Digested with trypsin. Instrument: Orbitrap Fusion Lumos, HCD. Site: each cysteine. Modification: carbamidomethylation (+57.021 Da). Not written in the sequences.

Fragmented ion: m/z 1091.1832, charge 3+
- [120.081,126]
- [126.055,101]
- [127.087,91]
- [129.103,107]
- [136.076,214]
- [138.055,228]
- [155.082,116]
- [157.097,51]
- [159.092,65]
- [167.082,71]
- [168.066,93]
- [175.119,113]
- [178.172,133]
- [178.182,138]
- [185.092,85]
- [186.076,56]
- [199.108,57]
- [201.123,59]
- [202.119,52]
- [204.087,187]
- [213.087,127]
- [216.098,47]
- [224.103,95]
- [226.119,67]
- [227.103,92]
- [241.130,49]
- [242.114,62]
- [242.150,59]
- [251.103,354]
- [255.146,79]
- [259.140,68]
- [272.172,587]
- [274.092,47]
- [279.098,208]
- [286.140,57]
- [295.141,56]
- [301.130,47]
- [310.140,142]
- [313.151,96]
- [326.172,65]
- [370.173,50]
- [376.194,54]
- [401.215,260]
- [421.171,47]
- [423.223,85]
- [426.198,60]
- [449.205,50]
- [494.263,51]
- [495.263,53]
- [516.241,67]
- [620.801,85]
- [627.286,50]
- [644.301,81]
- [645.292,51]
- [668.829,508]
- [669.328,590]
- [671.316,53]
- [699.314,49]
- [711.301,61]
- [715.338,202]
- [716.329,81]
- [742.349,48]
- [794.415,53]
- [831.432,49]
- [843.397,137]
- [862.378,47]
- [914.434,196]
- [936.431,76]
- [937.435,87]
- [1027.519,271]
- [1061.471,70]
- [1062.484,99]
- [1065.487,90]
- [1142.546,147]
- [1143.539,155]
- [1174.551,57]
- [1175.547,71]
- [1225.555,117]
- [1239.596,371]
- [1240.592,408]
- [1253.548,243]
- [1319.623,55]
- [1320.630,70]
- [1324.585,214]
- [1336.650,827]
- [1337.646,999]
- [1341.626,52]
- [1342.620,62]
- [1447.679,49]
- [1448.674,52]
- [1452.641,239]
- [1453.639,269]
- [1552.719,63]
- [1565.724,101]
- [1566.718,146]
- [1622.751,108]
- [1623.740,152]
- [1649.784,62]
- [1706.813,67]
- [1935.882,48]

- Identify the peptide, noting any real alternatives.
  DYLGDFIEHYAQLGPSQ[+0.9840]PPDLAQAQDEPR
Assignment confidence: 90%
Close rivals: DYLGDFIEHYAQ[+0.9840]LGPSQPPDLAQAQDEPR (5%)
The peaks do not settle the modification site.

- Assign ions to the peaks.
  120.081 is imm(F) | 127.087 is int GP-CO | 136.076 is imm(Y) | 155.082 is int GP | 157.097 is int PS-CO | 167.082 is int PS-H2O | 175.119 is y1 | 185.092 is int PS | 199.108 is int Q[+0.9840]P-CO | 213.087 is int PD | 224.103 is int GPS-H2O | 227.103 is int Q[+0.9840]P | 242.114 is int GPS | 242.150 is int QL | 251.103 is a2 | 255.146 is y2-NH3 | 272.172 is y2 | 279.098 is b2 | 286.140 is int LGD | 301.130 is int HY | 310.140 is int PPD | 326.172 is int PDL | 401.215 is y3 | 423.223 is int PPDL | 449.205 is b4 | 494.263 is int PPDLA | 516.241 is y4 | 644.301 is y5 | 668.829 is y12++ | 669.328 is y12++ M+1 | 711.301 is b6 | 715.338 is y6 | 843.397 is y7 | 914.434 is y8 | 1027.519 is y9 | 1065.487 is b19++ | 1142.546 is y10 | 1143.539 is y10 M+1 | 1225.555 is a10 | 1239.596 is y11 | 1240.592 is y11 M+1 | 1253.548 is b10 | 1319.623 is y12-NH3 | 1320.630 is y12-NH3 M+1 | 1324.585 is b11 | 1336.650 is y12 | 1337.646 is y12 M+1 | 1447.679 is y13-H2O | 1448.674 is y13-NH3 | 1452.641 is b12 | 1453.639 is b12 M+1 | 1552.719 is y14 | 1565.724 is b13 | 1566.718 is b13 M+1 | 1622.751 is b14 | 1623.740 is b14 M+1 | 1649.784 is y15 | 1706.813 is y16 | 1935.882 is b17